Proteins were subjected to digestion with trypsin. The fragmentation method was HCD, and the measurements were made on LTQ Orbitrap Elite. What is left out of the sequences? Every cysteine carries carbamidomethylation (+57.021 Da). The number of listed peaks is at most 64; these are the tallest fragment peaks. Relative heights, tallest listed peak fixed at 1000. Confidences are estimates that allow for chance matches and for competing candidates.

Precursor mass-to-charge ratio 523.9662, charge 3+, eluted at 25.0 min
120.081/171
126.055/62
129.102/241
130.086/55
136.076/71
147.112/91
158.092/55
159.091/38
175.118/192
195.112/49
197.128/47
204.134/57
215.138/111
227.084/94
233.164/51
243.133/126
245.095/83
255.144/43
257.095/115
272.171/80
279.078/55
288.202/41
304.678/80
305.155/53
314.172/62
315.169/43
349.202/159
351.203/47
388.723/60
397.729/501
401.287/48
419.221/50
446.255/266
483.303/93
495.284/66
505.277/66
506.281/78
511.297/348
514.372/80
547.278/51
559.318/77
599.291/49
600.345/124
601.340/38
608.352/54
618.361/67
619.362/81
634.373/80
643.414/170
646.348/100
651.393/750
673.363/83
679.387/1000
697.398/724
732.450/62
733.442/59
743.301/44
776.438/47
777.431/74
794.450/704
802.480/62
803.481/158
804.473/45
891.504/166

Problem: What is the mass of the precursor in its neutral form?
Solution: 1568.877 Da, from (m/z − 1.00728) × 3.

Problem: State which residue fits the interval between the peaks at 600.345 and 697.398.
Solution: The match is proline (P): gap 97.053, residue mass 97.053.

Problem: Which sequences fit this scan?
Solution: RPGSLPAPPPSQLPR [99%]

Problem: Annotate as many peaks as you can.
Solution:
- y1-17, 158.092
- y1, 175.118
- int(PP), 195.112
- y2-17, 255.144
- y2, 272.171
- b6^2, 304.678
- y6^2, 349.202
- b8^2, 388.723
- y7^2, 397.729
- y8^2, 446.255
- a5, 483.303
- b5, 511.297
- y5, 600.345
- b6, 608.352
- a7, 651.393
- b7, 679.387
- y6, 697.398
- b8, 776.438
- y7-17, 777.431
- y7, 794.450
- y8, 891.504

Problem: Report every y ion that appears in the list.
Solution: y1, y2, y5, y6, y7 and y8.

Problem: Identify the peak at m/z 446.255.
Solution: The signal at m/z 446.255 is annotated y8^2: the last 8 residues (PPPSQLPR), charge 2+.